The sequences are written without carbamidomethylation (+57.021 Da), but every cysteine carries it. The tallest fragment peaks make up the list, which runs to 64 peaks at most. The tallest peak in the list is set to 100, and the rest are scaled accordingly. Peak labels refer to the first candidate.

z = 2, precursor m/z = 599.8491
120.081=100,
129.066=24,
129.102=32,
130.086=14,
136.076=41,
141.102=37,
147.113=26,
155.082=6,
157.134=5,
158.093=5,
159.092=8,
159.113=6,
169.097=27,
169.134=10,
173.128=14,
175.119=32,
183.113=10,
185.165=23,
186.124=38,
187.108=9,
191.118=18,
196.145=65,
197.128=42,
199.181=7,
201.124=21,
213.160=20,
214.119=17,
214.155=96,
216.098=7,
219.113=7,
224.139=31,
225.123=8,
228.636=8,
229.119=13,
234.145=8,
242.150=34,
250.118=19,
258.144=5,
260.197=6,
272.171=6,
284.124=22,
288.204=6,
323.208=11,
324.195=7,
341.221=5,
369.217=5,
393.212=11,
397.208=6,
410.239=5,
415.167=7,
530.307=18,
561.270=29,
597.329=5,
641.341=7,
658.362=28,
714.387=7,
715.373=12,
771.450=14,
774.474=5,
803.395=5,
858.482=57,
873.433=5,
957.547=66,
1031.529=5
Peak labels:
175.12 → y1
288.20 → y2
530.31 → y4
658.36 → y5
771.45 → y6
858.48 → y7
957.55 → y8
242.15 → b2
341.22 → b3
158.09 → y1-NH3
641.34 → y5-NH3
224.14 → b2-H2O
225.12 → b2-NH3
323.21 → b3-H2O
324.20 → b3-NH3
410.24 → b4-H2O
214.16 → a2
Proposed sequence: QIVSLQNQLR (0.99)
Share of listed intensity explained: 34%; Bond coverage: 7 of 9; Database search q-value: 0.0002; Observed mass: 1197.684 Da; Residues whose order the peaks leave open: Q1-I2, N7-Q8

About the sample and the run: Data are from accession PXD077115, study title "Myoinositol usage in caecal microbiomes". Organism: Gallus gallus. The study asks how gut bacteria of laying hens use myo-inositol, using anaerobic enrichment cultures from ileal and caecal digesta of three hens grown in minimal medium without myo-inositol, with unlabelled myo-inositol or with 13C-labelled myo-inositol. Cultures were sampled over a 36 h time course for metaproteomics with protein stable-isotope probing and 13C-NMR metabolomics. Experimental condition: material: enrichment culture cell pellet from caecal digesta; treatment: 13C-labelled myo-inositol, 1 mM; dose: 1 mM; time: 8 hour incubation; medium: anaerobic minimal medium, 39 °C. The digest was prepared with trypsin. Instrument and fragmentation method: Q Exactive HF, HCD.